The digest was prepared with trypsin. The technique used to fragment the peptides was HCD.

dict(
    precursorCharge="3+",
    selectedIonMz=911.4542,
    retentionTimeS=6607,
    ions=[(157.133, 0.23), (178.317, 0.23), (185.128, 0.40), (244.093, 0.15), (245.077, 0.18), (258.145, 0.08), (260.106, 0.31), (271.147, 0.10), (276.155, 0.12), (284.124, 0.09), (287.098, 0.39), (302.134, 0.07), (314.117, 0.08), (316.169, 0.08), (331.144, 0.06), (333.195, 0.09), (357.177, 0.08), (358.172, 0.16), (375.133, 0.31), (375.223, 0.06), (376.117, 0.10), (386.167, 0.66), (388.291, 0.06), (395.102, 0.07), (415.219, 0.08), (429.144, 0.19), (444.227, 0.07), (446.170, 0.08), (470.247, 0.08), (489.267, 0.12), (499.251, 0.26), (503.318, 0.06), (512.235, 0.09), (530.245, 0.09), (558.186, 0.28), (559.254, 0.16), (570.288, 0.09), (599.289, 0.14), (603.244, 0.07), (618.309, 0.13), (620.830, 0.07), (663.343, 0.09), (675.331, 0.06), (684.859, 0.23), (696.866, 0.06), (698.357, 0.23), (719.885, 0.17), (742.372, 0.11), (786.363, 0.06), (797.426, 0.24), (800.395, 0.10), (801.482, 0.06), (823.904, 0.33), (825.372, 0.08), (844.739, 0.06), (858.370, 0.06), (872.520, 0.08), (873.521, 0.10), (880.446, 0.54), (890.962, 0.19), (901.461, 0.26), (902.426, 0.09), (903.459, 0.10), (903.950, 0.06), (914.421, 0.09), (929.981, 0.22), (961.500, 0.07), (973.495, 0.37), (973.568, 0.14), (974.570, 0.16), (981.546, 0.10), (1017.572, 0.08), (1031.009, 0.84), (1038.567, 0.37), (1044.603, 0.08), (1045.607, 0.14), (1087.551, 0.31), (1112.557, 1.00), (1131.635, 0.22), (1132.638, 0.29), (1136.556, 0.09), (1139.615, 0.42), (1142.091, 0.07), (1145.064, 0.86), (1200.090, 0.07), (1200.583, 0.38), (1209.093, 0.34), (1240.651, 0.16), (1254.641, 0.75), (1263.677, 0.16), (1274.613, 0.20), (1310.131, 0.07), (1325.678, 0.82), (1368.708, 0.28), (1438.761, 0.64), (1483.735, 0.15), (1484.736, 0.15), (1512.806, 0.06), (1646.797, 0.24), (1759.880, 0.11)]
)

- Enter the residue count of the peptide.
  The peptide has 25 residues.

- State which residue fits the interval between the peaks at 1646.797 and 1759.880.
  They sit 113.083 apart, and that matches leucine or isoleucine (L/I) (residue mass 113.084).

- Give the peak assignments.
  y(2) +EK (276.155), y(3) +V (375.223), y(4) +N (489.267), y(5) +E (618.309), y(8) +PSV (901.461), y(10) +PN (1112.557), y(11) +K (1240.651), y(11) 2+ (620.830), y(13) +GA (1368.708), y(13) 2+ (684.859), y(14) +D (1483.735), y(14) 2+ (742.372), y(15) +Y (1646.797), y(15) 2+ (823.904), y(16) +I (1759.880), y(16) 2+ (880.446), y(17) 2+ +V (929.981), y(18) 2+ +S (973.495), y(19) 2+ +D (1031.009), y(20) 2+ +I (1087.551), y(21) 2+ +D (1145.064), y(22) 2+ +Q (1209.093), y(23) 2+ +M (1274.613), y(24) 2+ +A (1310.131), b(2) +LA (185.128), b(3) +M (316.169), b(4) +Q (444.227), b(5) +D (559.254), y(2)-H2O (258.145), y(9)-H2O 2+ (499.251), y(21)-NH3 2+ (1136.556), y(22)-H2O 2+ (1200.090), y(22)-NH3 2+ (1200.583), a(2) (157.133), int QD (244.093), int MQ (260.106), int DSV-H2O (284.124), int DSV (302.134), int AMQ (331.144), int QDI (357.177), int MQD (375.133), int IDSV (415.219), int AMQD (446.170), y(14) isotope (1484.736)

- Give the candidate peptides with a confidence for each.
  LAMQDIDSVIYDGAKPNPSVENVEK
Estimated confidence: 99%

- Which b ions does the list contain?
  b2, b3, b4 and b5.

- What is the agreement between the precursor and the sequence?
  The mass error is +1.2 ppm, as the calculated m/z is 911.4531.

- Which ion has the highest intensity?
  The signal at m/z 1112.557 corresponds to y(10), namely the last 10 residues (PNPSVENVEK), charge 1+.

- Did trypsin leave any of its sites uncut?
  None were missed.